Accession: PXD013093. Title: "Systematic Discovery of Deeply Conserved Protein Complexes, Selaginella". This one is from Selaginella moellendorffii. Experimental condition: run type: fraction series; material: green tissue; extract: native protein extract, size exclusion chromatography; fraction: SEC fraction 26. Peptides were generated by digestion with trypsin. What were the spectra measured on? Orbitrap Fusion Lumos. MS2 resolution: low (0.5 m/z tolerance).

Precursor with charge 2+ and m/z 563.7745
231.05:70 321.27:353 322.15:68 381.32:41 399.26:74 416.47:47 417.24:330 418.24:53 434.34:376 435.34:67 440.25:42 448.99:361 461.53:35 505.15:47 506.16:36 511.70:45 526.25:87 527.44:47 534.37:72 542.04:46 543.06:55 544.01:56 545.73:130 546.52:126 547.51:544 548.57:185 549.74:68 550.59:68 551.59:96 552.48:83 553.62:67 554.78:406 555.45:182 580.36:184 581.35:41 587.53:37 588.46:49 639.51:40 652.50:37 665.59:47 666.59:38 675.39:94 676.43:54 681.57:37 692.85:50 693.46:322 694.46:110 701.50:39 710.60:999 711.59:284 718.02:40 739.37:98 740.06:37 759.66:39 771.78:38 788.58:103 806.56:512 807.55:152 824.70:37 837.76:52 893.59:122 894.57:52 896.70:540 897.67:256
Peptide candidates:
- DDWYILSSK - 99%
Modified residues: none | Calculated monoisotopic mass: 1125.5342 Da | Backbone bonds with an ion: 6 of 8 | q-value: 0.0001 | Precursor neutral mass: 1125.534 Da | Order taken from the database: S8-K9
Interpreted peaks: {"y3": 321.27, "b3-H2O": 399.26, "y4-H2O": 416.47, "b3": 417.24, "b3 isotope": 418.24, "y4": 434.34, "y4 isotope": 435.34, "y7++": 448.99, "y5": 547.51, "y5 isotope": 548.57, "p-H2O++": 554.78, "b4": 580.36, "b4 isotope": 581.35, "b5-H2O": 675.39, "b5-H2O isotope": 676.43, "b5": 693.46, "b5 isotope": 694.46, "y6": 710.60, "y6 isotope": 711.59, "b6-H2O": 788.58, "b6": 806.56, "b6 isotope": 807.55, "b7": 893.59, "b7 isotope": 894.57, "y7": 896.70, "y7 isotope": 897.67}